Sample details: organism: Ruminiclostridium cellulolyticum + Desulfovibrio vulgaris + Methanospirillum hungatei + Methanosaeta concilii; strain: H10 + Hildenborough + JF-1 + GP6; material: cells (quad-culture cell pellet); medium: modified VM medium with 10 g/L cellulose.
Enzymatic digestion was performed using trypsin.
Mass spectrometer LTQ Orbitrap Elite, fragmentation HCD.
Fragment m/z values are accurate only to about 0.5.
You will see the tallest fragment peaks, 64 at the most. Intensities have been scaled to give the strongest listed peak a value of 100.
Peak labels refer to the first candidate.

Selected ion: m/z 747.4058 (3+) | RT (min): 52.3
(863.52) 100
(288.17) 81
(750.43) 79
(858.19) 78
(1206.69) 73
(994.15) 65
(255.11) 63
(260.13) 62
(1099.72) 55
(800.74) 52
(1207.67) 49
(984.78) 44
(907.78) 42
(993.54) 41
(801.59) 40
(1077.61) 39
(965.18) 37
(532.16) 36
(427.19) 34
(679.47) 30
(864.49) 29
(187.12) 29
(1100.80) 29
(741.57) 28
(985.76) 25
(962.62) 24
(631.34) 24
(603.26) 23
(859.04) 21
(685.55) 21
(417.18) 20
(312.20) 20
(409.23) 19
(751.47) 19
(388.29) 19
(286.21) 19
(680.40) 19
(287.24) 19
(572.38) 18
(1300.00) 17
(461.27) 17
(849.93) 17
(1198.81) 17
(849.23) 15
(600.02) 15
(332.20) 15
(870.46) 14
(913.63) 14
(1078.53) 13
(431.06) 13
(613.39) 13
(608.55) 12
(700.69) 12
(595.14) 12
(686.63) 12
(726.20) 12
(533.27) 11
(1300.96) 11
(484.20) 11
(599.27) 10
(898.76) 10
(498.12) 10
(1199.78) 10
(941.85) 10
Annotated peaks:
y3	388.29
y5	572.38
y6	685.55
y7	800.74
y8	913.63
y9	984.78
y10	1099.72
y11	1198.81
y11^2+	600.02
y12	1300.00
y16^2+	858.19
y17^2+	907.78
y18^2+	965.18
y19^2+	993.54
y20^3+	700.69
b2	255.11
b3	312.20
b4	427.19
b17^2+	870.46
y16-H2O^2+	849.23
y17-H2O^2+	898.76
b4-H2O	409.23
b7-H2O	679.47
precursor-H2O^3+	741.57
y6 isotope	686.63
y9 isotope	985.76
y10 isotope	1100.80
y11 isotope	1199.78
y12 isotope	1300.96
Call: (fo)-LLGDVNGDETVDAIDLAILKK
Certainty: 0.70
Could also be: something unlisted, probability 0.30
Measured neutral mass: 2239.196 Da